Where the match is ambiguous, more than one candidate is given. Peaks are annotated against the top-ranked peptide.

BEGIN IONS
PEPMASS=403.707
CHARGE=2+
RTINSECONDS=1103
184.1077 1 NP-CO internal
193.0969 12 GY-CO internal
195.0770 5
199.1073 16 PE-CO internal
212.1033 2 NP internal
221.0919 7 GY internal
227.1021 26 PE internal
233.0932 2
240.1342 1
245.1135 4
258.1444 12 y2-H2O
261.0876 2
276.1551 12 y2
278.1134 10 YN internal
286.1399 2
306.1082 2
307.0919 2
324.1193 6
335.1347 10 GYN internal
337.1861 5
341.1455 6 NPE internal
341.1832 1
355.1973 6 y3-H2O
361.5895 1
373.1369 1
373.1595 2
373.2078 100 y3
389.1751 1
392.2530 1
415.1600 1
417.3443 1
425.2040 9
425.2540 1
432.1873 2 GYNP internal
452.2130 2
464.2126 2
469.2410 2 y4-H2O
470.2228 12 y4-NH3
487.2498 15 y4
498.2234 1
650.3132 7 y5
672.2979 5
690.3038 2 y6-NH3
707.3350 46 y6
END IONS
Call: VGYNPEK 99%
Modified residues: none
Molecular formula: C36H55N9O12
Calculated monoisotopic mass: 805.3970 Da
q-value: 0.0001
Stretches of unproven order: E6-K7

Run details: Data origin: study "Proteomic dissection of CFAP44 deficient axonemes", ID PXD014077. The material is from Leishmania mexicana MHOM/GT/2001/U1103. Conditions of this sample: strain: MHOM/GT/2001/U1103 Cas9 T7; material: flagellar skeletons (axonemes) of promastigotes; genotype: parental (Cas9 T7); extract: detergent- and salt-insoluble flagellar skeleton fraction. The peptides result from digestion with trypsin. Spectra were acquired by HCD fragmentation; the instrument was Q Exactive.